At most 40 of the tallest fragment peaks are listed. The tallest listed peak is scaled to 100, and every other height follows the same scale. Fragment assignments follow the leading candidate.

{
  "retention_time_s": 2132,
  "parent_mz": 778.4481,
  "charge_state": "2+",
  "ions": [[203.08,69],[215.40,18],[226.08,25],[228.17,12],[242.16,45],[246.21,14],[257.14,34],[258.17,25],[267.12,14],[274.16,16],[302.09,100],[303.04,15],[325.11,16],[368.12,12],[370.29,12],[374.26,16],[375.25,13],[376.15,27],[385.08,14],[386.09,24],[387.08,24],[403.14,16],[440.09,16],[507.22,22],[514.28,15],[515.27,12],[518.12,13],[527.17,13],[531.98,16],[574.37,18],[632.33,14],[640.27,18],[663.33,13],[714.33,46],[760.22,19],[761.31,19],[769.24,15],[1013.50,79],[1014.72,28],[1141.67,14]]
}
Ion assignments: b3 302.09; y9 1013.50; b2 203.08; y9²⁺ 507.22; y5 574.37; b6 640.27; y3 374.26; a3 274.16; precursor-H2O²⁺ 769.24; y2 246.21; y10 1141.67; y2-H2O 228.17
Peptide call: MAVIKPQVDSIQVK
Certainty: high
Modified residues: none | Precursor error: +0.8 ppm | Backbone bonds with an ion: 8 of 13 | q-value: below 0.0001 | Protein's organism: Bacillus subtilis | Order not shown by the fragments: M1-A2, Q7-D9, S10-I11, V13-K14

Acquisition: Sample species: Bacillus subtilis subsp. subtilis NCIB 3610 = ATCC 6051 = DSM 10. Sample details: strain: NCIB 3610; material: pellicle biofilm cells; time: 28 h. The proteins were cleaved with trypsin. Tandem mass spectra were obtained by HCD. Expect fragment mass errors of up to 0.5 m/z.